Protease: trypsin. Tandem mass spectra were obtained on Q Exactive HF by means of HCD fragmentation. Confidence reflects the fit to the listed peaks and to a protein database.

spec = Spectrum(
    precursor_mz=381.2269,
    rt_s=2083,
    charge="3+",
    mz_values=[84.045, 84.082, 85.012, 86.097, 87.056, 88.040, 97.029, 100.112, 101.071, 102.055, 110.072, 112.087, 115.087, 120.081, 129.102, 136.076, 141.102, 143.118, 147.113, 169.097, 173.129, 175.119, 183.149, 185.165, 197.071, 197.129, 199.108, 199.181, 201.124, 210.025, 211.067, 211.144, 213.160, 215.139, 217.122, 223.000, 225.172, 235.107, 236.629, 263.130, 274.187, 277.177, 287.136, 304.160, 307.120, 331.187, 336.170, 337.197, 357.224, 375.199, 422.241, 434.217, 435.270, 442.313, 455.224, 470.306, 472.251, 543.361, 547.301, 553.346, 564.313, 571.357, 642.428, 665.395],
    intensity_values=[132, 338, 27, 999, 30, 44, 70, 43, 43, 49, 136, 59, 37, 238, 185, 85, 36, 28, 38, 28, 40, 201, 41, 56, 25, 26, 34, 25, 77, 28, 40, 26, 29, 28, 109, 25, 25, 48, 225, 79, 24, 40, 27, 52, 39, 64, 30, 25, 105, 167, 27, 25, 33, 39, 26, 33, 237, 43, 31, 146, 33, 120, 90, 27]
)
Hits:
1. RLSITVPAER (confidence 99%)
Theoretical neutral mass: 1140.6615 Da; Precursor mass error: -2.3 ppm; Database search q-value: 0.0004; Neutral mass: 1140.659 Da
Peak annotations:
86.097 → imm L/I
472.251 → y4
236.629 → y4^2
175.119 → y1
375.199 → y3
553.346 → b5-H2O
84.045 → imm E-H2O
571.357 → b5
357.224 → b3
201.124 → internal LS
112.087 → imm R-NH3
304.160 → y2
102.055 → imm E
543.361 → a5
173.129 → internal LS-CO
277.177 → b5-H2O^2
442.313 → a4
141.102 → internal PA-CO
470.306 → b4
169.097 → internal PA
215.139 → internal IT
287.136 → y2-NH3
455.224 → y4-NH3
197.129 → internal VP